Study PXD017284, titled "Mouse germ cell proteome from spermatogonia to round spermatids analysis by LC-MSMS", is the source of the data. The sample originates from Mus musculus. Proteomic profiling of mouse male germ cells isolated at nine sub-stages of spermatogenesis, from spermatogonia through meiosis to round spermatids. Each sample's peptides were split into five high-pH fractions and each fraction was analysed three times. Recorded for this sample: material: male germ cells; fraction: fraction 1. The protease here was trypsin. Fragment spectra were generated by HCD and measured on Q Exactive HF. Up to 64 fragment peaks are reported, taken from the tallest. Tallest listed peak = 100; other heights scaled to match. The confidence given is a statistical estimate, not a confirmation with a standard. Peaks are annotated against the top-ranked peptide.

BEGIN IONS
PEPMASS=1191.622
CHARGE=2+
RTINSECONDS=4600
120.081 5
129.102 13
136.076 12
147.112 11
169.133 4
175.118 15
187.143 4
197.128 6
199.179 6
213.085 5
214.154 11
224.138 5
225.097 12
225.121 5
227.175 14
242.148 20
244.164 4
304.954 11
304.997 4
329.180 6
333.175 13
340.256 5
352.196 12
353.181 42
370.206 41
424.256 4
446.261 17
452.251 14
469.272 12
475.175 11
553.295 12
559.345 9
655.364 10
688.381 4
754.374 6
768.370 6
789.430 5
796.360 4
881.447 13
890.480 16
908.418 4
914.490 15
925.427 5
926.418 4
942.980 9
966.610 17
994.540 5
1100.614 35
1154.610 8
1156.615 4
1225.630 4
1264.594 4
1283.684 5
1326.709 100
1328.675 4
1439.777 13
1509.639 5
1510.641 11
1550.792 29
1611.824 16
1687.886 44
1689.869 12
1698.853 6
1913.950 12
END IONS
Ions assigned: y_1 +K 147.11; y_3 +GE 333.18; y_4 +L 446.26; y_5 +I 559.35; y_6 +E 688.38; y_7 +T 789.43; y_8 +T 890.48; y_10 +PI 1100.61; y_12 +PE 1326.71; y_13 +I 1439.78; y_15 +GD 1611.82; y_16 +S 1698.85; y_18 +TN 1913.95; b_2 +QL 242.15; b_3 +Q 370.21; b_4 +V 469.27; y_1-H2O 129.10; b_2-H2O 224.14; b_2-NH3 225.12; b_3-H2O 352.20; b_3-NH3 353.18; b_4-NH3 452.25; b_5-NH3 553.30; b_7-NH3 754.37; b_9-H2O 925.43; b_9-NH3 926.42; b_12-H2O 1264.59; a_2 214.15; internal-IL-CO 199.18; internal-IL 227.18; internal-QVT 329.18; internal-PITTEI 655.36
Proposed peptide: QLQVTNSGDIPEPITTEILGEK (prob. 99%)
Modified residues: none | Intensity explained: 62% | Cleavages seen: 15 of 21 | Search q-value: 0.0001 | Observed mass: 2381.229 Da